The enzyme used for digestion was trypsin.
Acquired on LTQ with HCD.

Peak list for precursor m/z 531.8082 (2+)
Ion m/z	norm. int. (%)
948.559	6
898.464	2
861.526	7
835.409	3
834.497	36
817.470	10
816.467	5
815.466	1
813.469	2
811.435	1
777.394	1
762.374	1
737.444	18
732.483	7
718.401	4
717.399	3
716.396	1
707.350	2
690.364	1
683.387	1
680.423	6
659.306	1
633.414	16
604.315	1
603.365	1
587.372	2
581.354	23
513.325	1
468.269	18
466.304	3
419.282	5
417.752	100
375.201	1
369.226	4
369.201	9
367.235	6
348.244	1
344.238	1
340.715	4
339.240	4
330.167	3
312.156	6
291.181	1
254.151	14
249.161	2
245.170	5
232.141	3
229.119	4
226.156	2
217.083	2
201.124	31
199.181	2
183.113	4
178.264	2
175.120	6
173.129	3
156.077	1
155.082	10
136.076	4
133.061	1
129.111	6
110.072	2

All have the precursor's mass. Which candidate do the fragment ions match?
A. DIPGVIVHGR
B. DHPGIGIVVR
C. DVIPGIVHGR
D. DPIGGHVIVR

Chosen: A (DIPGVIVHGR).

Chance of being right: 0.99
Fragment matches:
y8^2+: 417.752
y8: 834.497
a2: 201.124
y5: 581.354
y7: 737.444
y4: 468.269
int. PGV: 254.151
y8-NH3: 817.470
int. PG: 155.082
y3: 369.201
y6: 680.423
y1: 175.120
int. IPGV: 367.235
y7^2+: 369.226
b2: 229.119
y6^2+: 340.715
y2: 232.141
int. PGVIV: 466.304
immonium H: 110.072
b8-H2O: 813.469
int. PGVIVH: 603.365
y5^2+: 291.181